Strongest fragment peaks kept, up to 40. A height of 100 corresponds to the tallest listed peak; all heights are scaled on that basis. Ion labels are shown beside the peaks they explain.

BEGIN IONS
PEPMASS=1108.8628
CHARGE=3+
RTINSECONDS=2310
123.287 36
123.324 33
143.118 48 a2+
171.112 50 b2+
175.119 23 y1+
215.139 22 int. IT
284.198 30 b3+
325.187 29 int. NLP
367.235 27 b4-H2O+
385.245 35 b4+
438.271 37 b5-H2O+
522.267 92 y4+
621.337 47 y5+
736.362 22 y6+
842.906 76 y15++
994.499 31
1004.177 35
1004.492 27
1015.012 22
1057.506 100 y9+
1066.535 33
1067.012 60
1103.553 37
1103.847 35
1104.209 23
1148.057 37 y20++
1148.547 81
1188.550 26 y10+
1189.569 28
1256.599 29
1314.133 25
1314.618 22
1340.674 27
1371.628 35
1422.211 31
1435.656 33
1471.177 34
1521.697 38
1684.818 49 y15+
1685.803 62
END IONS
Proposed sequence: AVITAQDDCIYGYNLPASLQMPSHDVPYSR
Chance of being right: 90%
Molecular formula: C146H222N38O47S2
Theoretical neutral mass: 3323.5591 Da
Error: +2.2 ppm
Explained intensity: 48%
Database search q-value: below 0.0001
Organism: Akkermansia muciniphila

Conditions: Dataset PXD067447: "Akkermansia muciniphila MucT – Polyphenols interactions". Derived from Akkermansia muciniphila ATCC BAA-835. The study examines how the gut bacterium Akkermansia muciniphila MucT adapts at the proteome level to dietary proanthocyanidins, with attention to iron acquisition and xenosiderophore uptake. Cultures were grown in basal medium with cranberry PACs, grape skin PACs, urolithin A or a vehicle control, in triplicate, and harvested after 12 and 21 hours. Sample conditions: strain: MucT (ATCC BAA-835); material: cells; medium: basal medium; treatment: vehicle control; time: 12 h. For digestion, trypsin was used. Fragmentation: HCD; instrument: Orbitrap Exploris 480.